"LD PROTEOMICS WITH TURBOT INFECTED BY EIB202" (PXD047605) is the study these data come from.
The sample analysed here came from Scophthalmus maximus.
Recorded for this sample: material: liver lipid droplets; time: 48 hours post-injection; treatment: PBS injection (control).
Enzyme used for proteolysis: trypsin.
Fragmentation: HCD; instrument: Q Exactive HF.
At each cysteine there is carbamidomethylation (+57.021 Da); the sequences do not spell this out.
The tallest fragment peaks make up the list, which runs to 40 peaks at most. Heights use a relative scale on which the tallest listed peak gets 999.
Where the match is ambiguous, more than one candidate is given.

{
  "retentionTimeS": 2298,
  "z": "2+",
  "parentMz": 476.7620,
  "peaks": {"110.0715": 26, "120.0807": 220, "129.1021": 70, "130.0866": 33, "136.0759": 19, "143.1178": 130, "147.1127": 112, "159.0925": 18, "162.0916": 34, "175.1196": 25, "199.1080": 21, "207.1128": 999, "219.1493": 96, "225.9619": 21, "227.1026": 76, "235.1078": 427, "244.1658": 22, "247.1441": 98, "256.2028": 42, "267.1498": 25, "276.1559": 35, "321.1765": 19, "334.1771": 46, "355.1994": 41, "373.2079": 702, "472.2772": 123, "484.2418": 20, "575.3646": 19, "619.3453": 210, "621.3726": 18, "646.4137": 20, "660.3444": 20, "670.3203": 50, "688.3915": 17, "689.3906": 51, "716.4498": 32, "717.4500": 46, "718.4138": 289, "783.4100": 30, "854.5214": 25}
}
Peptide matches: {"SFVFVPEK": "high"}
PTMs: none | Calculated monoisotopic mass: 951.5066 Da | Share of listed intensity explained: 83% | Observed mass: 951.509 Da | Order taken from the database: S1-F2
Peak labels: 120.0807: imm(F), 129.1021: y1-H2O, 130.0866: y1-NH3, 147.1127: y1, 199.1080: internal PE-CO, 207.1128: a2, 219.1493: internal FV-CO, 227.1026: internal PE, 235.1078: b2, 247.1441: internal FV, 276.1559: y2, 334.1771: b3, 355.1994: y3-H2O, 373.2079: y3, 472.2772: y4, 619.3453: y5, 718.4138: y6